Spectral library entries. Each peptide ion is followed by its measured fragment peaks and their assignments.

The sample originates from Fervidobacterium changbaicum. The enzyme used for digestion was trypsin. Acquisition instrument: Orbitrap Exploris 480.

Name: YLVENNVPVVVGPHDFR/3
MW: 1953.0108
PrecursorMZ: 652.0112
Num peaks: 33
120.080 54 immonium F
129.102 31
136.075 92 immonium Y
143.118 14
147.113 11
169.133 12 int(VP-28)
175.119 38 y1
185.164 13
186.123 20
197.128 13 int(VP)
201.123 24 int(VE-28)
226.537 100
226.569 82
229.092 23 int(NN)
229.119 19 int(VE)
229.155 26
249.159 67 a2
265.200 9
277.155 37 b2
296.631 10
322.186 16 y2
328.166 12
355.068 12
360.029 13
533.712 12
671.320 16 y5
728.344 30 y6
827.416 26 y7
840.417 11
926.479 13 y8
1026.581 12
1122.608 80 y10
1123.595 67
Assignment confidence: 99%

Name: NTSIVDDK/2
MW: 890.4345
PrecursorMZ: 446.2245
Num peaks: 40
120.081 6
129.066 5
129.102 42 y1-18
130.086 12 y1-17
136.076 15
143.081 8
147.113 21 y1
149.024 6
149.044 24
150.045 7
158.093 5
167.055 24
168.056 8
171.076 6
175.119 15
188.103 11 a2
200.139 5
201.124 10
216.097 7 b2
218.150 13
223.064 7
223.106 9
225.042 12
226.532 7
226.563 21
262.139 15 y2
341.019 15
342.018 26
343.015 13
355.109 9
359.027 56
360.028 100
361.026 45
377.165 11 y3
427.232 10
428.250 12
430.089 5
476.233 13 y4
531.271 5
676.351 12 y6
Assignment confidence: 99%